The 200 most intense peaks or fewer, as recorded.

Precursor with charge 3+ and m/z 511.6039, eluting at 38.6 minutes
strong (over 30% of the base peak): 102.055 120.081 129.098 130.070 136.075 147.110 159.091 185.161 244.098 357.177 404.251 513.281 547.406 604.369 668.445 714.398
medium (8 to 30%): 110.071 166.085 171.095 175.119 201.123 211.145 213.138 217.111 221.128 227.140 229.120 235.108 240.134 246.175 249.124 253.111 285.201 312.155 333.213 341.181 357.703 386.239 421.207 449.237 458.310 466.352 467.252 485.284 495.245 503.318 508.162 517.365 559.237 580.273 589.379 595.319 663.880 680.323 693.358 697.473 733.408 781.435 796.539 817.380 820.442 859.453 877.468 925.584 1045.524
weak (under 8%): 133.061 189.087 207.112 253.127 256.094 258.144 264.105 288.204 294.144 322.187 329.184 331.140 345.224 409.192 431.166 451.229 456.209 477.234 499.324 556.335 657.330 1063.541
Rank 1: LDQIWGSETVASVK
Confidence: 99%
Could also be: none
Mods: none | Share of listed intensity explained: 27% | Residues whose order the peaks leave open: L1-D2, S12-V13
Labelled peaks: Imm-W at 159.09; b3 at 357.18; y1 at 147.11; y6 at 604.37; y4 at 404.25; Imm-E at 102.06; y5 at 503.32; y3 at 333.21; a2 at 201.12; y9 at 877.47; y9-H2O at 859.45; y7 at 733.41; b2 at 229.12; internal-VAS-H2O at 240.13; y4-H2O at 386.24; y8 at 820.44; y10-H2O at 1045.52; y10 at 1063.54; internal-VAS at 258.14; internal-WGS at 331.14; a3 at 329.18

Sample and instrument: The protease used was trypsin.